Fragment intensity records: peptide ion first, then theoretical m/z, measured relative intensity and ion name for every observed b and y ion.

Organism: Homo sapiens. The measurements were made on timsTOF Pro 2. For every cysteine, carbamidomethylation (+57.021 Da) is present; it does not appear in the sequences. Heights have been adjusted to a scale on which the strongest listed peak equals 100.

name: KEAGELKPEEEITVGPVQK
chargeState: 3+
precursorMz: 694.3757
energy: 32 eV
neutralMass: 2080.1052
msms:
  - [491.7638, 100, "b9++"]
  - [620.8064, 97, "b11++"]
  - [627.3824, 74, "y6"]
  - [677.3484, 75, "b12++"]
  - [727.8723, 68, "b13++"]
  - [728.4301, 66, "y7"]
  - [756.4250, 61, "b7"]
  - [777.4065, 29, "b14++"]
  - [876.9725, 51, "y16++"]
  - [912.4911, 62, "y17++"]
  - [968.0071, 80, "b18++"]
  - [977.0124, 56, "y18++"]
  - [1228.6420, 55, "y11"]
  - [1325.6947, 6, "y12"]

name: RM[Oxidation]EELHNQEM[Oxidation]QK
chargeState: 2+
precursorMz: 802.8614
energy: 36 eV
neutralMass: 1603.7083
msms:
  - [422.2068, 46, "y3"]
  - [562.2290, 35, "b4"]
  - [679.3080, 100, "y5"]
  - [812.3719, 32, "b6"]
  - [1043.4939, 47, "y8"]

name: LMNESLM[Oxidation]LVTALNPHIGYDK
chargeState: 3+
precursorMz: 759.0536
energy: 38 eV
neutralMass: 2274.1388
msms:
  - [359.1747, 26, "b3"]
  - [415.2138, 69, "y7++"]
  - [425.2031, 67, "y3"]
  - [482.2245, 58, "y4"]
  - [488.2173, 77, "b4"]
  - [564.2958, 74, "y10++"]
  - [595.3086, 74, "y5"]
  - [614.8196, 51, "y11++"]
  - [688.3334, 15, "b6"]
  - [720.8959, 54, "y13++"]
  - [732.3675, 45, "y6"]
  - [794.4136, 35, "y14++"]
  - [829.4203, 100, "y7"]
  - [835.3688, 27, "b7"]
  - [850.9556, 64, "y15++"]
  - [894.4717, 47, "y16++"]
  - [943.4632, 40, "y8"]
  - [948.4529, 41, "b8"]
  - [1016.0144, 49, "y18++"]
  - [1047.5214, 42, "b9"]
  - [1056.5472, 57, "y9"]
  - [1065.0239, 68, "b19++"]
  - [1081.5347, 77, "y19++"]
  - [1127.5844, 53, "y10"]
  - [1219.6061, 65, "b11"]
  - [1228.6321, 18, "y11"]
  - [1327.7004, 39, "y12"]
  - [1440.7845, 40, "y13"]

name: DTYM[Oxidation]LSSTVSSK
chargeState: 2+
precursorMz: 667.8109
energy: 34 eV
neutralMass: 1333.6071
msms:
  - [321.1768, 39, "y3"]
  - [420.2453, 100, "y4"]
  - [608.3250, 22, "y6"]
  - [695.3570, 59, "y7"]
  - [808.4411, 22, "y8"]
  - [955.4765, 33, "y9"]
  - [1118.5398, 32, "y10"]

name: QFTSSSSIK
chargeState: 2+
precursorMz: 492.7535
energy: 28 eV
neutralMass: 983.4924
msms:
  - [260.1969, 21, "y2"]
  - [276.1343, 10, "b2"]
  - [347.2289, 18, "y3"]
  - [377.1819, 9, "b3"]
  - [434.2609, 31, "y4"]
  - [521.2930, 54, "y5"]
  - [551.2460, 7, "b5"]
  - [608.3250, 100, "y6"]
  - [709.3727, 92, "y7"]
  - [838.3941, 13, "b8"]
  - [856.4411, 29, "y8"]